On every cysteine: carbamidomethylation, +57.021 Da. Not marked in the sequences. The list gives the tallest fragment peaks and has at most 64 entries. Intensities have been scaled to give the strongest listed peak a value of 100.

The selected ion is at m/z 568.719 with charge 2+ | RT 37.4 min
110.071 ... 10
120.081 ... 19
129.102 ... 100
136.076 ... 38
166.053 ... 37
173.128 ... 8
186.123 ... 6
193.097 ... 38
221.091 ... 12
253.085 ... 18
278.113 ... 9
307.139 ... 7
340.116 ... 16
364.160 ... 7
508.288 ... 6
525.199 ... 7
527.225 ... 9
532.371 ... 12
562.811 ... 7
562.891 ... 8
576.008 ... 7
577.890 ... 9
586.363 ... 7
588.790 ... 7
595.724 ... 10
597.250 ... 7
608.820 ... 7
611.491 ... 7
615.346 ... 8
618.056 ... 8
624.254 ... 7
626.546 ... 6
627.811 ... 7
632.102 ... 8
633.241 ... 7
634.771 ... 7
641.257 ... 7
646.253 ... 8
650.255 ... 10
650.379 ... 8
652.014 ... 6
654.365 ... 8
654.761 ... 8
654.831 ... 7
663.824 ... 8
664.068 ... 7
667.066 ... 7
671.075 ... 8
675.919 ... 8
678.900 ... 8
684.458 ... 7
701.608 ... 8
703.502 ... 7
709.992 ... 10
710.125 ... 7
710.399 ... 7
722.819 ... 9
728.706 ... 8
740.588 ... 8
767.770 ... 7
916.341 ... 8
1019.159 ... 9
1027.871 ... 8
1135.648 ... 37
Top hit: GYGGGYGGQSSM(ox)
Match confidence: 0.99
Chemical formula: C46H65N13O19S
Monoisotopic mass: 1135.4240 Da
Backbone bonds with an ion: 6 of 11
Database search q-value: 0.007
Neutral mass: 1135.423 Da
Residues the ladder does not order: G1-Y2, G4-G7, G8-Q9
Interpreted peaks: Y immonium = 136.076, y1 = 166.053, a2 = 193.097, b2 = 221.091, y2 = 253.085, b3 = 278.113, y3 = 340.116, y5 = 525.199, y10 = 916.341

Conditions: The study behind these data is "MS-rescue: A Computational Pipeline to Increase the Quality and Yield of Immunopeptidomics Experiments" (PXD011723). This one is from Homo sapiens. Detergent lysis, W6/32 anti-HLA class I immunoprecipitation, acid elution, reversed-phase prefractionation pooled into two fractions (odd/even), nano-UPLC-MS/MS on Orbitrap Fusion Lumos, unspecific cleavage, label-free. Sample conditions: strain: Jurkat; material: cells; health: T-cell acute lymphoblastic leukemia; treatment: lysis with Triton X-100; dose: 0.113% (w/v); detergent concentration: high relative to critical micelle concentration; extract: HLA class I immunoprecipitation (W6/32); fraction: pooled odd fractions. The peptides under study were measured in the absence of a protease digestion step. Instrument: Orbitrap Fusion Lumos.